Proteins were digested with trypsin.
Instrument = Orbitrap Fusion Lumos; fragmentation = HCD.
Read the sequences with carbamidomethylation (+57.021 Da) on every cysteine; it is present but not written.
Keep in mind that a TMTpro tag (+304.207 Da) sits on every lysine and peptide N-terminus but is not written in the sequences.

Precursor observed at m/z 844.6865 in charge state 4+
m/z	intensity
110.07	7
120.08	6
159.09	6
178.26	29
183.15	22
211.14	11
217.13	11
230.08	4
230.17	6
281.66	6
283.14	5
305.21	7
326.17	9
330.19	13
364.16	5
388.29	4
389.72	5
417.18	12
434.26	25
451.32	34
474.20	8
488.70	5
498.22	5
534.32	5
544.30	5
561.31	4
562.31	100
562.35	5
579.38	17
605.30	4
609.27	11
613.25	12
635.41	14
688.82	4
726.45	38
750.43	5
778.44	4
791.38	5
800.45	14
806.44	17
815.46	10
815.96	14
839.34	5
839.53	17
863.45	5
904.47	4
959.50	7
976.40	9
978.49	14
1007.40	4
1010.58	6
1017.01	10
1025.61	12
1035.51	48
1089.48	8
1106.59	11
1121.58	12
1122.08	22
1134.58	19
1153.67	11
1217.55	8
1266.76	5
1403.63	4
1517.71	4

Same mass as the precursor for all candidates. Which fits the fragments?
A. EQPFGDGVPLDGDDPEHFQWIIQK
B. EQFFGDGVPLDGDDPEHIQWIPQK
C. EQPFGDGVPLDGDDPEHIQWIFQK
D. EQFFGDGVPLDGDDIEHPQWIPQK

It's C: EQPFGDGVPLDGDDPEHIQWIFQK. Matches among the b and y ions: 12 for A, 4 for B, 16 for C and 4 for D.

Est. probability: 99%
What each peak is:
b2 562.31
b7 1035.51
y3 726.45
y1 451.32
b1 434.26
y16 2+ isotope 1122.08
int(PL-CO) 183.15
b8 1134.58
y4 839.53
y2 579.38
b4 806.44
y10 2+ isotope 815.96
b6 978.49
y5 1025.61
y16 2+ 1121.58
int(PFGD) 417.18
int(PLDGDD) 613.25
a8 1106.59
y6 1153.67
int(PL) 211.14
y10 2+ 815.46
int(PLD) 326.17
int(PFGDG) 474.20
Imm-H 110.07
tag ion 305.21
Imm-W 159.09
Imm-F 120.08
int(PEH) 364.16
int(PEHIQW) 791.38
b5 863.45
y2-NH3 562.35
int(PLDGD) 498.22
b2-H2O 544.30
a2 534.32
y7 1266.76
int(GDG) 230.08
int(PEHIQ) 605.30
a4 778.44